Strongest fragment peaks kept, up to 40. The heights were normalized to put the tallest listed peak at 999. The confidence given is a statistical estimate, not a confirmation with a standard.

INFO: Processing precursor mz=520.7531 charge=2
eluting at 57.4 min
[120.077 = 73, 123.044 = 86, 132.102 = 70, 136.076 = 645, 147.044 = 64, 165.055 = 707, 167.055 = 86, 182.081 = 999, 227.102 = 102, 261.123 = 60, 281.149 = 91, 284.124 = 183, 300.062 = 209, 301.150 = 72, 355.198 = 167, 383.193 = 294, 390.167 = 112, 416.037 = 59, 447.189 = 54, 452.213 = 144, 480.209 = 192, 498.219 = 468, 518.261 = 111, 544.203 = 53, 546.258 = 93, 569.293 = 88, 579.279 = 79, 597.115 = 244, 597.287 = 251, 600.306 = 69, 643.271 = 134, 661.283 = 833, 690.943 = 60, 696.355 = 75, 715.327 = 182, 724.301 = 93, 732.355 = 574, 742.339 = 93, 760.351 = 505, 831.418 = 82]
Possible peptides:
1) YPEGVDVVY, secure, 99%
Elemental formula: C49H69N9O16
Theoretical neutral mass: 1039.4862 Da
Precursor error: +5.2 ppm
Explained intensity: 65%
Backbone bonds with an ion: 7 of 8
Source protein: Prostaglandin reductase 3 (PTGR3, Q8N4Q0)
Location: 237-245
Species: Homo sapiens
Annotated peaks: 182.08 = y1, 281.15 = y2, 261.12 = b2, 390.17 = b3, 447.19 = b4, 546.26 = b5, 661.28 = b6, 760.35 = b7, 643.27 = b6-H2O, 742.34 = b7-H2O, 518.26 = a5, 732.36 = a7, 227.10 = internal PE, 284.12 = internal PEG, 383.19 = internal PEGV, 498.22 = internal PEGVD, 597.29 = internal PEGVDV, 136.08 = immonium Y

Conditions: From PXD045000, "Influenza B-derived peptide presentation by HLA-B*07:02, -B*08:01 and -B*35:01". Sample origin: Homo sapiens. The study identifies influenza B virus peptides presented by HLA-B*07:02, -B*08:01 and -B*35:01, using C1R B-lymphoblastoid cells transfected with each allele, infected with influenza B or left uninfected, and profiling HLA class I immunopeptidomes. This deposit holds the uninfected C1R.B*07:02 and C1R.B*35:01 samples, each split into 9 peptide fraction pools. Cryomilled cell lysis, HLA-I immunoaffinity purification with W6/32, acid elution, RP-HPLC fractionation pooled into 9 pools, iRT peptides spiked; DDA LC-MS/MS on Q Exactive Plus. Experimental condition: strain: C1R.B*35:01; material: B-lymphoblastoid cells; genotype: transfected with HLA-B*35:01; treatment: uninfected; extract: HLA class I peptides immunopurified with W6/32 antibody; fraction: pool 8. Protease digestion: not performed.